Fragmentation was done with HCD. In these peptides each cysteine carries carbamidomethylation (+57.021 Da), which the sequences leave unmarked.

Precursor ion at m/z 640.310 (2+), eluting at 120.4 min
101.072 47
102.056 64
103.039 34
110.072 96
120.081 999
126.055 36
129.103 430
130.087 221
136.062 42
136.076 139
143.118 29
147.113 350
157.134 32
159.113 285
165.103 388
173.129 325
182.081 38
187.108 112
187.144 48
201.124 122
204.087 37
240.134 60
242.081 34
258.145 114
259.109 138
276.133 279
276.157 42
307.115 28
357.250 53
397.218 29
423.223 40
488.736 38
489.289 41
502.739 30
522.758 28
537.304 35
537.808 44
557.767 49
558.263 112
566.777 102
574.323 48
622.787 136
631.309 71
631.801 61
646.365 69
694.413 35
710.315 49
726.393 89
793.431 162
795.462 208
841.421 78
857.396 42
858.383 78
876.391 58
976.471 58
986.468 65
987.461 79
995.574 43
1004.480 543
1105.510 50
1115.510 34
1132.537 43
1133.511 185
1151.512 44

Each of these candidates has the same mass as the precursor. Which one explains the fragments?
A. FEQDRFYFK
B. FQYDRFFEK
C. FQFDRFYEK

Best fit: B

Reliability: 0.99
Assigned peaks: 101.072 is immonium Q | 102.056 is immonium E | 120.081 is immonium F | 129.103 is y_1-H2O | 130.087 is y_1-NH3 | 136.076 is immonium Y | 147.113 is y_1 | 258.145 is y_2-H2O | 259.109 is b_2-NH3 | 276.133 is b_2 | 276.157 is y_2 | 423.223 is y_3 | 502.739 is b_7++ | 557.767 is y_8-H2O++ | 558.263 is y_8-NH3++ | 566.777 is y_8++ | 631.309 is prec-H2O++ | 631.801 is prec-NH3++ | 710.315 is b_5 | 726.393 is y_5 | 841.421 is y_6 | 857.396 is b_6 | 976.471 is a_7 | 986.468 is b_7-H2O | 987.461 is y_7-NH3 | 1004.480 is b_7 | 1105.510 is a_8 | 1115.510 is b_8-H2O | 1132.537 is y_8 | 1133.511 is b_8